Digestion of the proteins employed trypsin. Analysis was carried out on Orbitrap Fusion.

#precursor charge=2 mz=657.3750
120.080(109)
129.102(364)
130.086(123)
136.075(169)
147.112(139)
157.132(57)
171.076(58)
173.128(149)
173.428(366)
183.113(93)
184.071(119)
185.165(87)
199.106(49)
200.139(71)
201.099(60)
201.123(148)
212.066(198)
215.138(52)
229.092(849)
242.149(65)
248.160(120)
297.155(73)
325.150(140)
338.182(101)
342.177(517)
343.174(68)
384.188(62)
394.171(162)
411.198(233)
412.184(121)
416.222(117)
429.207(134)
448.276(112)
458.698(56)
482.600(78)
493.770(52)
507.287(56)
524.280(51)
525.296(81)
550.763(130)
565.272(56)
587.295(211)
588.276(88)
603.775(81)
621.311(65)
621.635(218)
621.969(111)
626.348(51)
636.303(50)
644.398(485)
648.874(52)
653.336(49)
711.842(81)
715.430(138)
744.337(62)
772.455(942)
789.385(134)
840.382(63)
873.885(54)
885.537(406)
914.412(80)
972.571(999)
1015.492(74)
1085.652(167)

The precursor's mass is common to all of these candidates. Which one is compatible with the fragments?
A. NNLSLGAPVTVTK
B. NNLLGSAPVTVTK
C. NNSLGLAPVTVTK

A (NNLSLGAPVTVTK).

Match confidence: 0.99
Explained peaks:
mz,ion
129.102,y1-H2O
130.086,y1-NH3
147.112,y1
173.128,int(LS-CO)
183.113,int(LS-H2O)
201.099,a2
201.123,int(LS)
212.066,b2-NH3
229.092,b2
242.149,int(LGA)
248.160,y2
325.150,b3-NH3
342.177,b3
411.198,b4-H2O
412.184,b4-NH3
429.207,b4
448.276,y4
524.280,b5-H2O
644.398,y6
715.430,y7
772.455,y8
885.537,y9
972.571,y10
1085.652,y11